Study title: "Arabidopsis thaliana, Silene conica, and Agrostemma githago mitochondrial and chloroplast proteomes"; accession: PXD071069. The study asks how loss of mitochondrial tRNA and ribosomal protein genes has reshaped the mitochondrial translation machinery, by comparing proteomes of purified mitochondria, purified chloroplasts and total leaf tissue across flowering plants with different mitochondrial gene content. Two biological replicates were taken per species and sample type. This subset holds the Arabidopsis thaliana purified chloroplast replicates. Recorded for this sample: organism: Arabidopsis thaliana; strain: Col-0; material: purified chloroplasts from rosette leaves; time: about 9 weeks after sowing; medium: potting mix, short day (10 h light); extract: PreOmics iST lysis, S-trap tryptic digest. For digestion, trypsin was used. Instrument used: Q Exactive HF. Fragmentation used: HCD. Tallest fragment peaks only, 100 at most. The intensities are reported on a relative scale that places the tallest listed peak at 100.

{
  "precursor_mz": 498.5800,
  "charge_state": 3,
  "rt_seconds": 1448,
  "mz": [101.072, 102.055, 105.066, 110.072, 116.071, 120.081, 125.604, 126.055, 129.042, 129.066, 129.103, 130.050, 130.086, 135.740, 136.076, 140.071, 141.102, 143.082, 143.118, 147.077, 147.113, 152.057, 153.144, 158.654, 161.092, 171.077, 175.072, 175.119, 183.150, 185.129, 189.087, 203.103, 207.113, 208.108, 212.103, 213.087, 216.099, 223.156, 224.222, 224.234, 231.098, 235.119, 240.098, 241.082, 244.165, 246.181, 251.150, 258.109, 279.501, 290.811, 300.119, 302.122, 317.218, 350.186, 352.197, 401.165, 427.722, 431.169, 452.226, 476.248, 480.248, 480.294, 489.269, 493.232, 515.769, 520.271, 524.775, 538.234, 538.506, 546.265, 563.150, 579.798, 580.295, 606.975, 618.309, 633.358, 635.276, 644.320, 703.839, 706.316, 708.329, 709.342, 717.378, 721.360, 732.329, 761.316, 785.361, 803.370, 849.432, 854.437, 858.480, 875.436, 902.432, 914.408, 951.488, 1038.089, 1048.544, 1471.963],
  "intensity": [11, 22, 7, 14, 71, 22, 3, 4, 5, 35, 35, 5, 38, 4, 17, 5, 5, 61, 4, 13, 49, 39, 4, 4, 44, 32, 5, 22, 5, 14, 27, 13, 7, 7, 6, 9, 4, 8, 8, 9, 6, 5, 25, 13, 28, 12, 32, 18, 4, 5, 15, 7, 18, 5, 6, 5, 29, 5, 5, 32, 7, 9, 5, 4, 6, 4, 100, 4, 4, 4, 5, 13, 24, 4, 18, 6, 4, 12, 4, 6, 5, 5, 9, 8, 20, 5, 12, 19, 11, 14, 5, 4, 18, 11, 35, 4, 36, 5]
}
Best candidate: STEQPPHVEGDAVK 0.99
Calculated monoisotopic mass: 1492.7158 Da
Explained intensity: 51%
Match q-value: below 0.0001
Order not shown by the fragments: S1-T2, E3-Q4, G10-D11
Peaks accounted for: 147.113 [y1], 246.181 [y2], 317.218 [y3], 489.269 [y5], 618.309 [y6], 717.378 [y7], 854.437 [y8], 427.722 [y8++], 951.488 [y9], 476.248 [y9++], 1048.544 [y10], 524.775 [y10++], 189.087 [b2], 129.103 [y1-H2O], 130.086 [y1-NH3], 350.186 [y7-H2O++], 515.769 [y10-H2O++], 579.798 [y11-H2O++], 580.295 [y11-NH3++], 644.320 [y12-H2O++], 171.077 [b2-H2O], 300.119 [b3-H2O], 161.092 [a2], 203.103 [internal TE-CO], 213.087 [internal TE-H2O], 231.098 [internal TE], 235.119 [internal PH], 240.098 [internal EQ-H2O], 258.109 [internal EQ], 401.165 [internal VEGD], 635.276 [internal PHVEGD], 101.072 [imm Q], 102.055 [imm E], 110.072 [imm H]